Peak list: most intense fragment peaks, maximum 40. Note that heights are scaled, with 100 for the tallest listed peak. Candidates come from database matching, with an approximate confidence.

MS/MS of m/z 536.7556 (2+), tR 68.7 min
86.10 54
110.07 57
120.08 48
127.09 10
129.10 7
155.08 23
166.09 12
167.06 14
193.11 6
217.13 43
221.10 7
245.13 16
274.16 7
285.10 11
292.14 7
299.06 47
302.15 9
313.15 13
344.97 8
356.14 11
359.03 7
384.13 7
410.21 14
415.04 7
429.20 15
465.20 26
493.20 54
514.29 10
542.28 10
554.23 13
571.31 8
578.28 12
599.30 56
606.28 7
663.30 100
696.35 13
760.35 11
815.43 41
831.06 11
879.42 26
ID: HM[Oxidation]AHLGPFF (high)
Formula: C51H69N13O11S | Theoretical neutral mass: 1071.4960 Da | Bonds covered: 7 of 8 | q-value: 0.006 | Protein match: Enamelin (ENAM, Q9NRM1) | Precursor neutral mass: 1071.497 Da
Fragment assignments:
86.10 54 imm(L/I)
110.07 57 imm(H)
120.08 48 imm(F)
127.09 10 int. GP-CO
129.10 7 ?
155.08 23 int. GP
166.09 12 y1
167.06 14 ?
193.11 6 ?
217.13 43 int. PF-CO
221.10 7 b2-CH4SO
245.13 16 int. PF
274.16 7 ?
285.10 11 b2
292.14 7 b3-CH4SO
299.06 47 ?
302.15 9 int. GPF
313.15 13 y2
344.97 8 ?
356.14 11 b3
359.03 7 ?
384.13 7 ?
410.21 14 y3
415.04 7 ?
429.20 15 b4-CH4SO
465.20 26 a4
493.20 54 b4
514.29 10 ?
542.28 10 b5-CH4SO
554.23 13 ?
571.31 8 ?
578.28 12 a5
599.30 56 b6-CH4SO
606.28 7 b5
663.30 100 b6
696.35 13 b7-CH4SO
760.35 11 b7
815.43 41 ?
831.06 11 ?
879.42 26 ?

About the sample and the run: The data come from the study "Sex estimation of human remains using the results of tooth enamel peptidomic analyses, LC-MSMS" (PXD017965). Taxonomy: Homo sapiens. The analysis was done without digesting the sample with a protease. Recorded on Q Exactive.